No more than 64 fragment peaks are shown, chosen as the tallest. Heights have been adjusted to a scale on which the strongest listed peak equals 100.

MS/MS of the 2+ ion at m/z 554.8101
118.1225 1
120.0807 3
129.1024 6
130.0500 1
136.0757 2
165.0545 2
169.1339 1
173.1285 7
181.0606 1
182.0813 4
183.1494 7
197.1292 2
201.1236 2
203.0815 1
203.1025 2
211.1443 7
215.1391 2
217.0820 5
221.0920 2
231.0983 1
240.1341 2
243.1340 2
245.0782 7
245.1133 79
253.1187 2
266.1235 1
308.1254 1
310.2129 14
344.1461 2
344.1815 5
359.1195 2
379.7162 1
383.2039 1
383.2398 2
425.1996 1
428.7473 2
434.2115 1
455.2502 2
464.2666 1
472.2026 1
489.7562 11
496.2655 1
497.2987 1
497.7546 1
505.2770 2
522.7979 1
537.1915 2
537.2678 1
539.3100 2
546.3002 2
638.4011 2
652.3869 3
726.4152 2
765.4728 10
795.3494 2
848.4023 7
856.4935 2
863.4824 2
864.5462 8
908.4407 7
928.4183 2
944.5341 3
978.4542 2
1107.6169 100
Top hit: DEVLIRHQV
Probability: 0.90
Alternative assignments: none close
Mods: none
Molecular formula: C48H81N15O15
Calculated monoisotopic mass: 1107.6037 Da
Precursor error: +1.8 ppm
Explained intensity: 13%
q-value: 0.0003
Neutral mass: 1107.606 Da
Order not fixed by the main ion series: none
Peak identities: y6 (765.4728), y7 (864.5462), b2 (245.0782), a2 (217.0820), y5 (652.3869), b3 (344.1461), y6²⁺ (383.2398), b7 (863.4824), y4 (539.3100), b6 (726.4152), prec-NH3²⁺ (546.3002), b8²⁺ (496.2655), y8²⁺ (497.2987), y3 (383.2039)

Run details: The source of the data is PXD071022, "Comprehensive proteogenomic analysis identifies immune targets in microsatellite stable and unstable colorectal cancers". Taxon: Homo sapiens. Sample details: material: primary tumor tissue (large intestine); clinical group: colorectal adenocarcinoma; extract: HLA class I peptides (W6/32 immunoprecipitation). Note that the peptides were measured with no protease digestion. Tandem mass spectra were obtained on Orbitrap Ascend.